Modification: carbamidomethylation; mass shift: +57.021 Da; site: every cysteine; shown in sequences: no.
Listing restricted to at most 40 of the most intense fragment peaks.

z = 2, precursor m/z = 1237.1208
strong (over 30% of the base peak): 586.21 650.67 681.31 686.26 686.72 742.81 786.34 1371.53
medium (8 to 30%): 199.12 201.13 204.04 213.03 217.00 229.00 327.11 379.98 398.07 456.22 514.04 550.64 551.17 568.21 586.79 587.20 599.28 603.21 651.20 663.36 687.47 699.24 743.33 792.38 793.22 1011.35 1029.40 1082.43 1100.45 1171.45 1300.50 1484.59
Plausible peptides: {"TGPAASTLSDGAAAEALVESSEVAVIG": "90%"}
PTMs: none
Elemental formula: C104H173N27O42
Error: +1.6 ppm
Matched intensity: 42%
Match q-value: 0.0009
Observed mass: 2472.227 Da
Specificity: one end was not made by the enzyme
Annotation:
y6	587.20
b4	327.11
b5	398.07
b7	586.21
b8	699.24
b9	786.34
b12	1029.40
b13	1100.45
b14	1171.45
b15	1300.50
b16	1371.53
b17	1484.59
y8-H2O	743.33
b5-H2O	379.98
b7-H2O	568.21
b8-H2O	681.31
b12-H2O	1011.35
b13-H2O	1082.43

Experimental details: Proteolytic enzyme: trypsin. Fragmentation type: HCD. Fragment m/z values are accurate only to about 0.5.